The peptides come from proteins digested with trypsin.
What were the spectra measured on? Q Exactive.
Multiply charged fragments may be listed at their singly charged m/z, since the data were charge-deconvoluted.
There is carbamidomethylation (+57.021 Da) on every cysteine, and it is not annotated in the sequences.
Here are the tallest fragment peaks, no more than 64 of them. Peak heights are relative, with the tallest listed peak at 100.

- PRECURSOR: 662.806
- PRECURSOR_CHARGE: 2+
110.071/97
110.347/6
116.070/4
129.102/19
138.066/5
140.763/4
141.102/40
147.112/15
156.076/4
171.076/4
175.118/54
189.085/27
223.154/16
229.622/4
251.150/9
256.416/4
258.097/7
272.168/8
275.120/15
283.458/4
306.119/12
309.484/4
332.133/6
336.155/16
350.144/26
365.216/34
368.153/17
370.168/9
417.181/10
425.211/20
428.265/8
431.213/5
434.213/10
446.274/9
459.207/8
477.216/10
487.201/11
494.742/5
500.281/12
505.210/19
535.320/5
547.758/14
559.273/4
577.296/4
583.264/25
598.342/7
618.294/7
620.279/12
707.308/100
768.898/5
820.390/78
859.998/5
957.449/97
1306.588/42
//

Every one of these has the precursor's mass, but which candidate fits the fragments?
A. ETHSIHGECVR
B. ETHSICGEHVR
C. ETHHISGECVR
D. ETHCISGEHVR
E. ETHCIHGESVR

Pick C, ETHHISGECVR. Count the b and y ions that match: 6 for A, 4 for B, 10 for C, 4 for D and 4 for E.

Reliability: near certain, 99%
Explained peaks:
  175.118 y1
  434.213 y3
  620.279 y5
  707.308 y6
  820.390 y7
  957.449 y8
  547.758 y9++
  368.153 b3
  505.210 b4
  618.294 b5
  350.144 b3-H2O
  487.201 b4-H2O
  477.216 a4
  223.154 int. HI-CO
  251.150 int. HI
  275.120 int. HH
  110.071 H immonium